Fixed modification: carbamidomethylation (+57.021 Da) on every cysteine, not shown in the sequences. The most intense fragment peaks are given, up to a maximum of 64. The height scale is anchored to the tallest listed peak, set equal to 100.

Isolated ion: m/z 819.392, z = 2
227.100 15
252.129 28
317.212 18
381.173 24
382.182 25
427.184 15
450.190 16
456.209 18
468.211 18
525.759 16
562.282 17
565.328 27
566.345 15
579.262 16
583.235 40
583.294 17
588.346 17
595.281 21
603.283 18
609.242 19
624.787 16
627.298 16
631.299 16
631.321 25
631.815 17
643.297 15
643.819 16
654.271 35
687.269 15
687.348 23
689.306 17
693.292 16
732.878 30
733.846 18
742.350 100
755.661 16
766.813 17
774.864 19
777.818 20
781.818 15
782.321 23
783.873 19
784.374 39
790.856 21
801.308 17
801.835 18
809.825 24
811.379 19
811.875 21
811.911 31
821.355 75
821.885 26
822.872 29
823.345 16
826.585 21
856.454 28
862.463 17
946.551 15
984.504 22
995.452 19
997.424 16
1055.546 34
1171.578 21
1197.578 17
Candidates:
#1 [Delta:H(2)C(2)]-AGPESDAQYQFTGIK [0.90]
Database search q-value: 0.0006; Protein match: ATP synthase F(0) complex subunit k, mitochondrial (ATP5MK, Q96IX5); Protein positions: 2-16; Protein's organism: Homo sapiens; Measured neutral mass: 1636.769 Da; Order not fixed by the main ion series: A1-G2, Y9-Q10, F11-T12, G13-K15
Marked peaks:
- 252.129: b3
- 317.212: y3
- 381.173: b4
- 450.190: b5-18
- 468.211: b5
- 565.328: y5
- 583.235: b6
- 654.271: b7
- 733.846: y13-17^2
- 742.350: y13^2
- 782.321: b8
- 856.454: y7
- 984.504: y8
- 1055.546: y9

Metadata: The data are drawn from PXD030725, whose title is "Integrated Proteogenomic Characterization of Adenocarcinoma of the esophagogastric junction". The sample was prepared from Homo sapiens. Conditions of this sample: material: esophagogastric junction tissue. The protease here was trypsin. Analysis was carried out on autoflex.